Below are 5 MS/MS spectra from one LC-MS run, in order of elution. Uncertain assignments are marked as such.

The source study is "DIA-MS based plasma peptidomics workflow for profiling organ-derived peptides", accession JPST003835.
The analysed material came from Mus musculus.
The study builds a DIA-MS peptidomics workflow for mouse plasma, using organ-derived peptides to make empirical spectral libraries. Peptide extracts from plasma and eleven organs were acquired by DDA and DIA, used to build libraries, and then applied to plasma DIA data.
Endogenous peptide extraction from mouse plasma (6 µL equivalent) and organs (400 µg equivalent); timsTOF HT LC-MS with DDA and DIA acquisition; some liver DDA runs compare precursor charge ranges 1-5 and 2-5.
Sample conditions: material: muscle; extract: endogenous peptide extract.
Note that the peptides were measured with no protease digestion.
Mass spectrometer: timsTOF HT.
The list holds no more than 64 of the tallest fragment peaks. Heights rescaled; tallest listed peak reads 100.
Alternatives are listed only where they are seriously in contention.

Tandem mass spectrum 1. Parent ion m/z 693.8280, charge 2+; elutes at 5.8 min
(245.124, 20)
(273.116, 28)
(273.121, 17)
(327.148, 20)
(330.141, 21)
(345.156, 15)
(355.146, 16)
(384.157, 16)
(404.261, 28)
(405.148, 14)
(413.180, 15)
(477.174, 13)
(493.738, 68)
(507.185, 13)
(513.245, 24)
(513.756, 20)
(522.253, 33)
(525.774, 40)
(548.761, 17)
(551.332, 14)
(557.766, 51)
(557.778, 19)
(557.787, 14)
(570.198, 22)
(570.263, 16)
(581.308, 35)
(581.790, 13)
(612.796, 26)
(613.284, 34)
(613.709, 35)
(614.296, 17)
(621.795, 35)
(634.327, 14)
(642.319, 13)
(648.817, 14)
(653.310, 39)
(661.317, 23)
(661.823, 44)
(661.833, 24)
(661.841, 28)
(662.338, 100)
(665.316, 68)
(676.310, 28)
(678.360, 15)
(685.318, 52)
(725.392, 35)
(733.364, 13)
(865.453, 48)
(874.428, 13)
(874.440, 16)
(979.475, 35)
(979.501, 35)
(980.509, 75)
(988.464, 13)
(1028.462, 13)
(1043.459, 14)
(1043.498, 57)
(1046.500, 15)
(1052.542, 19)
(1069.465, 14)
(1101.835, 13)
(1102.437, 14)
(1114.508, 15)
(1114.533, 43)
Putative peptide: GSQAGGGM(ox)SSFKTR
Confidence in the match: 0.99
Next best: none found
Modified residues: oxidation on M8 | Species: Mus musculus
Labelled peaks:
(245.124, 20) [a3]
(273.116, 28) [n/a]
(273.121, 17) [b3]
(327.148, 20) [n/a]
(330.141, 21) [n/a]
(345.156, 15) [n/a]
(355.146, 16) [n/a]
(384.157, 16) [b5-NH3]
(404.261, 28) [y3]
(405.148, 14) [n/a]
(413.180, 15) [n/a]
(477.174, 13) [n/a]
(493.738, 68) [y9++]
(507.185, 13) [n/a]
(513.245, 24) [y10-H2O++]
(513.756, 20) [n/a]
(522.253, 33) [y10++]
(525.774, 40) [y11-CH4SO++]
(548.761, 17) [y11-H2O++]
(551.332, 14) [y4]
(557.766, 51) [y11++]
(557.778, 19) [n/a]
(557.787, 14) [n/a]
(570.198, 22) [n/a]
(570.263, 16) [n/a]
(581.308, 35) [n/a]
(581.790, 13) [n/a]
(612.796, 26) [y12-H2O++]
(613.284, 34) [y12-NH3++]
(613.709, 35) [n/a]
(614.296, 17) [n/a]
(621.795, 35) [y12++]
(634.327, 14) [n/a]
(642.319, 13) [n/a]
(648.817, 14) [n/a]
(653.310, 39) [n/a]
(661.317, 23) [n/a]
(661.823, 44) [p-CH4SO++]
(661.833, 24) [n/a]
(661.841, 28) [n/a]
(662.338, 100) [n/a]
(665.316, 68) [y13++]
(676.310, 28) [n/a]
(678.360, 15) [n/a]
(685.318, 52) [p-NH3++]
(725.392, 35) [y6]
(733.364, 13) [n/a]
(865.453, 48) [y8-CH4SO]
(874.428, 13) [n/a]
(874.440, 16) [n/a]
(979.475, 35) [n/a]
(979.501, 35) [y10-CH4SO]
(980.509, 75) [n/a]
(988.464, 13) [n/a]
(1028.462, 13) [n/a]
(1043.459, 14) [n/a]
(1043.498, 57) [y10]
(1046.500, 15) [n/a]
(1052.542, 19) [n/a]
(1069.465, 14) [n/a]
(1101.835, 13) [n/a]
(1102.437, 14) [n/a]
(1114.508, 15) [n/a]
(1114.533, 43) [y11]

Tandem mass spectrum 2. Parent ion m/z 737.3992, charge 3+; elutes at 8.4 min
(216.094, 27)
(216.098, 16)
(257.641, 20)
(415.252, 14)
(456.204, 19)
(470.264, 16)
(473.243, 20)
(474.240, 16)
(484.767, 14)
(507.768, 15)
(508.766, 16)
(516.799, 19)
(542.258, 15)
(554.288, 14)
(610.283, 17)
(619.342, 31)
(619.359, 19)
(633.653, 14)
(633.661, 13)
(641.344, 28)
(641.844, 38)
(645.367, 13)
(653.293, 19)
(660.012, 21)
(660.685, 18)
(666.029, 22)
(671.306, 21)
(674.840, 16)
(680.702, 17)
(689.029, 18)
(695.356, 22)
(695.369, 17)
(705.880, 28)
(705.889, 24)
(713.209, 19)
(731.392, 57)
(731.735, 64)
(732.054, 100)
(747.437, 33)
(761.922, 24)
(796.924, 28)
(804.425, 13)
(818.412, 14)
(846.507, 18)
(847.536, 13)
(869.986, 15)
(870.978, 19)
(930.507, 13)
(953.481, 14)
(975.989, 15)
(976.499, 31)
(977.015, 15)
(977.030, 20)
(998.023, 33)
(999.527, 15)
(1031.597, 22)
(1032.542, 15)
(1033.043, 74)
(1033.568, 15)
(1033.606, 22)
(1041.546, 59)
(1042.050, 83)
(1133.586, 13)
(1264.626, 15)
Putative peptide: KSQESQIKSYGQVKSSGQLK
Confidence in the match: 0.99
Next best: none found
Modified residues: none
Labelled peaks:
(216.094, 27) [n/a]
(216.098, 16) [n/a]
(257.641, 20) [n/a]
(415.252, 14) [n/a]
(456.204, 19) [b4-NH3]
(470.264, 16) [n/a]
(473.243, 20) [b4]
(474.240, 16) [n/a]
(484.767, 14) [n/a]
(507.768, 15) [n/a]
(508.766, 16) [b9++]
(516.799, 19) [n/a]
(542.258, 15) [b5-H2O]
(554.288, 14) [n/a]
(610.283, 17) [n/a]
(619.342, 31) [y6]
(619.359, 19) [n/a]
(633.653, 14) [n/a]
(633.661, 13) [n/a]
(641.344, 28) [y12++]
(641.844, 38) [y12++ 13C]
(645.367, 13) [n/a]
(653.293, 19) [n/a]
(660.012, 21) [n/a]
(660.685, 18) [n/a]
(666.029, 22) [n/a]
(671.306, 21) [b6-NH3]
(674.840, 16) [n/a]
(680.702, 17) [n/a]
(689.029, 18) [n/a]
(695.356, 22) [n/a]
(695.369, 17) [n/a]
(705.880, 28) [n/a]
(705.889, 24) [n/a]
(713.209, 19) [n/a]
(731.392, 57) [p-H2O+++]
(731.735, 64) [p-NH3+++]
(732.054, 100) [n/a]
(747.437, 33) [y7]
(761.922, 24) [y14++]
(796.924, 28) [n/a]
(804.425, 13) [n/a]
(818.412, 14) [n/a]
(846.507, 18) [y8]
(847.536, 13) [n/a]
(869.986, 15) [n/a]
(870.978, 19) [n/a]
(930.507, 13) [n/a]
(953.481, 14) [n/a]
(975.989, 15) [b18++]
(976.499, 31) [b18++ 13C]
(977.015, 15) [n/a]
(977.030, 20) [n/a]
(998.023, 33) [y18++]
(999.527, 15) [b9-NH3]
(1031.597, 22) [y10]
(1032.542, 15) [b19++]
(1033.043, 74) [y19-NH3++]
(1033.568, 15) [n/a]
(1033.606, 22) [n/a]
(1041.546, 59) [y19++]
(1042.050, 83) [y19++ 13C]
(1133.586, 13) [n/a]
(1264.626, 15) [n/a]

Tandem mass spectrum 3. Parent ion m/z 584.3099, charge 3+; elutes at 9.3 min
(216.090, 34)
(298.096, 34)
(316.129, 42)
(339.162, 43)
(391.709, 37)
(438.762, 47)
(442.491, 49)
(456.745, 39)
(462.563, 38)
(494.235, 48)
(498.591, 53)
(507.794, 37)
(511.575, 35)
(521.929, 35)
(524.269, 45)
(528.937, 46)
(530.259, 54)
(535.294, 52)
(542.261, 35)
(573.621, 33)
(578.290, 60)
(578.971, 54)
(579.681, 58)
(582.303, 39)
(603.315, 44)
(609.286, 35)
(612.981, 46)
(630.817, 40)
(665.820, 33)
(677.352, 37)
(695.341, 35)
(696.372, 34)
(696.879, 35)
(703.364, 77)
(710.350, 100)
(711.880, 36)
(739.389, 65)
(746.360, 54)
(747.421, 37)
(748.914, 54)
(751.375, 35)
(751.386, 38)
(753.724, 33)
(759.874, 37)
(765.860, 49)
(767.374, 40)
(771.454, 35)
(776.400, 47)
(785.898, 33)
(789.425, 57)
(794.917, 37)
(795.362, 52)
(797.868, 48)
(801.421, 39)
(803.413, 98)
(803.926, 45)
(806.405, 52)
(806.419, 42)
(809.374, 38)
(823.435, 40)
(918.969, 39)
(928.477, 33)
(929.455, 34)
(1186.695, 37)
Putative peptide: SQLKSQGAQLKSYGQQ
Confidence in the match: 0.60
Next best: another sequence or form (confidence 0.40)
Labelled peaks:
(216.090, 34) [n/a]
(298.096, 34) [n/a]
(316.129, 42) [n/a]
(339.162, 43) [n/a]
(391.709, 37) [b8-H2O++]
(438.762, 47) [n/a]
(442.491, 49) [n/a]
(456.745, 39) [n/a]
(462.563, 38) [n/a]
(494.235, 48) [n/a]
(498.591, 53) [n/a]
(507.794, 37) [n/a]
(511.575, 35) [n/a]
(521.929, 35) [n/a]
(524.269, 45) [n/a]
(528.937, 46) [n/a]
(530.259, 54) [n/a]
(535.294, 52) [n/a]
(542.261, 35) [n/a]
(573.621, 33) [n/a]
(578.290, 60) [n/a]
(578.971, 54) [n/a]
(579.681, 58) [n/a]
(582.303, 39) [n/a]
(603.315, 44) [n/a]
(609.286, 35) [n/a]
(612.981, 46) [n/a]
(630.817, 40) [n/a]
(665.820, 33) [n/a]
(677.352, 37) [n/a]
(695.341, 35) [n/a]
(696.372, 34) [n/a]
(696.879, 35) [n/a]
(703.364, 77) [y13-NH3++]
(710.350, 100) [y6]
(711.880, 36) [y13++]
(739.389, 65) [n/a]
(746.360, 54) [n/a]
(747.421, 37) [n/a]
(748.914, 54) [n/a]
(751.375, 35) [n/a]
(751.386, 38) [n/a]
(753.724, 33) [n/a]
(759.874, 37) [n/a]
(765.860, 49) [n/a]
(767.374, 40) [n/a]
(771.454, 35) [n/a]
(776.400, 47) [n/a]
(785.898, 33) [n/a]
(789.425, 57) [n/a]
(794.917, 37) [n/a]
(795.362, 52) [n/a]
(797.868, 48) [n/a]
(801.421, 39) [n/a]
(803.413, 98) [n/a]
(803.926, 45) [n/a]
(806.405, 52) [y7-NH3]
(806.419, 42) [n/a]
(809.374, 38) [n/a]
(823.435, 40) [y7]
(918.969, 39) [n/a]
(928.477, 33) [b9]
(929.455, 34) [n/a]
(1186.695, 37) [n/a]

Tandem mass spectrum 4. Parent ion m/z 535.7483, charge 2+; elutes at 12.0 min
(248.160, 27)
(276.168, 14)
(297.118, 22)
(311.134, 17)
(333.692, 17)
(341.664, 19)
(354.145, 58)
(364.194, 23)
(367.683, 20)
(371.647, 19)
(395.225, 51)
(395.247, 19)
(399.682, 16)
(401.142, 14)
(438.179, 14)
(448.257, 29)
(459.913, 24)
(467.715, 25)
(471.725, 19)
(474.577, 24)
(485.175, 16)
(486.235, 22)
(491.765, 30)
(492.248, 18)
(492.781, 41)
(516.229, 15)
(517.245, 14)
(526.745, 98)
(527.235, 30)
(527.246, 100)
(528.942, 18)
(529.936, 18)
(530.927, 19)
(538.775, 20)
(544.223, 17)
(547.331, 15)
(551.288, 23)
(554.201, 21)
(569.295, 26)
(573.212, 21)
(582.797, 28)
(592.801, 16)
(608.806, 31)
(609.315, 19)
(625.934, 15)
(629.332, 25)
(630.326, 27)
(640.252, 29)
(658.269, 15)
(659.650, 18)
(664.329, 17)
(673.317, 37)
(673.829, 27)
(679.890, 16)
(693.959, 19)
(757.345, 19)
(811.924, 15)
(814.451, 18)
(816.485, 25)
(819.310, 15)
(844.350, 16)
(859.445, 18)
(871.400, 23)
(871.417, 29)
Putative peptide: QAGGGMSSFKT
Confidence in the match: 0.98
Next best: none found
Modified residues: none | Species: Mus musculus
Labelled peaks:
(248.160, 27) [y2]
(276.168, 14) [n/a]
(297.118, 22) [b4-NH3]
(311.134, 17) [n/a]
(333.692, 17) [n/a]
(341.664, 19) [y6-H2O++]
(354.145, 58) [b5-NH3]
(364.194, 23) [n/a]
(367.683, 20) [n/a]
(371.647, 19) [n/a]
(395.225, 51) [y3]
(395.247, 19) [n/a]
(399.682, 16) [n/a]
(401.142, 14) [n/a]
(438.179, 14) [n/a]
(448.257, 29) [n/a]
(459.913, 24) [n/a]
(467.715, 25) [b10-NH3++]
(471.725, 19) [y10++]
(474.577, 24) [n/a]
(485.175, 16) [b6-NH3]
(486.235, 22) [n/a]
(491.765, 30) [n/a]
(492.248, 18) [n/a]
(492.781, 41) [n/a]
(516.229, 15) [n/a]
(517.245, 14) [n/a]
(526.745, 98) [p-H2O++]
(527.235, 30) [p-NH3++]
(527.246, 100) [p-H2O++ 13C]
(528.942, 18) [n/a]
(529.936, 18) [n/a]
(530.927, 19) [n/a]
(538.775, 20) [n/a]
(544.223, 17) [n/a]
(547.331, 15) [n/a]
(551.288, 23) [y5-H2O]
(554.201, 21) [n/a]
(569.295, 26) [y5]
(573.212, 21) [n/a]
(582.797, 28) [n/a]
(592.801, 16) [n/a]
(608.806, 31) [n/a]
(609.315, 19) [n/a]
(625.934, 15) [n/a]
(629.332, 25) [n/a]
(630.326, 27) [n/a]
(640.252, 29) [n/a]
(658.269, 15) [b8-H2O]
(659.650, 18) [n/a]
(664.329, 17) [n/a]
(673.317, 37) [n/a]
(673.829, 27) [n/a]
(679.890, 16) [n/a]
(693.959, 19) [n/a]
(757.345, 19) [y7]
(811.924, 15) [n/a]
(814.451, 18) [n/a]
(816.485, 25) [n/a]
(819.310, 15) [n/a]
(844.350, 16) [n/a]
(859.445, 18) [n/a]
(871.400, 23) [y9]
(871.417, 29) [n/a]

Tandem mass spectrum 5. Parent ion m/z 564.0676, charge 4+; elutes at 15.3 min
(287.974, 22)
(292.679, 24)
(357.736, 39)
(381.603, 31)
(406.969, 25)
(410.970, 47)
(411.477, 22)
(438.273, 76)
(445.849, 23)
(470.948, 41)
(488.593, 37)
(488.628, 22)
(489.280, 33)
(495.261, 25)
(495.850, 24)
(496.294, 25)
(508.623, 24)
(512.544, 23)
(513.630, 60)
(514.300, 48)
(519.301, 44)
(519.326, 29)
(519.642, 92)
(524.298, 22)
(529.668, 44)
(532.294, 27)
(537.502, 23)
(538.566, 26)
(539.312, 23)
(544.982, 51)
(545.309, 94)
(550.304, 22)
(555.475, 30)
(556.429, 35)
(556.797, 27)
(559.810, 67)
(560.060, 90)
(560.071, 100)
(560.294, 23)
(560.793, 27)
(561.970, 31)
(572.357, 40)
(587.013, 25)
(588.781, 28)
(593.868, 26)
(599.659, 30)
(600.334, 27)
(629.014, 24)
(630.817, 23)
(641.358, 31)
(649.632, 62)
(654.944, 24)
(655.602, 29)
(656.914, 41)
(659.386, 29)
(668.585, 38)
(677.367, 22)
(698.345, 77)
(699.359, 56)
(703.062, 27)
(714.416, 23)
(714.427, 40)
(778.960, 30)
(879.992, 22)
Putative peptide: (ac)-SRPLSDQDKRKQISVRGLAG
Confidence in the match: 0.90
Next best: none found
Modified residues: acetylation on the N-terminus | Species: Mus musculus
Labelled peaks:
(287.974, 22) [n/a]
(292.679, 24) [n/a]
(357.736, 39) [n/a]
(381.603, 31) [n/a]
(406.969, 25) [n/a]
(410.970, 47) [n/a]
(411.477, 22) [n/a]
(438.273, 76) [y12+++]
(445.849, 23) [n/a]
(470.948, 41) [n/a]
(488.593, 37) [n/a]
(488.628, 22) [n/a]
(489.280, 33) [n/a]
(495.261, 25) [n/a]
(495.850, 24) [n/a]
(496.294, 25) [b4]
(508.623, 24) [n/a]
(512.544, 23) [n/a]
(513.630, 60) [n/a]
(514.300, 48) [n/a]
(519.301, 44) [y14+++]
(519.326, 29) [n/a]
(519.642, 92) [n/a]
(524.298, 22) [n/a]
(529.668, 44) [n/a]
(532.294, 27) [b13+++]
(537.502, 23) [n/a]
(538.566, 26) [n/a]
(539.312, 23) [n/a]
(544.982, 51) [n/a]
(545.309, 94) [n/a]
(550.304, 22) [n/a]
(555.475, 30) [n/a]
(556.429, 35) [n/a]
(556.797, 27) [n/a]
(559.810, 67) [p-NH3++++]
(560.060, 90) [p-NH3++++ 13C]
(560.071, 100) [n/a]
(560.294, 23) [n/a]
(560.793, 27) [n/a]
(561.970, 31) [n/a]
(572.357, 40) [y6]
(587.013, 25) [n/a]
(588.781, 28) [n/a]
(593.868, 26) [n/a]
(599.659, 30) [n/a]
(600.334, 27) [n/a]
(629.014, 24) [n/a]
(630.817, 23) [n/a]
(641.358, 31) [n/a]
(649.632, 62) [n/a]
(654.944, 24) [n/a]
(655.602, 29) [n/a]
(656.914, 41) [y12++]
(659.386, 29) [y7]
(668.585, 38) [n/a]
(677.367, 22) [b11++]
(698.345, 77) [b6]
(699.359, 56) [n/a]
(703.062, 27) [b18+++]
(714.416, 23) [n/a]
(714.427, 40) [y13++]
(778.960, 30) [n/a]
(879.992, 22) [n/a]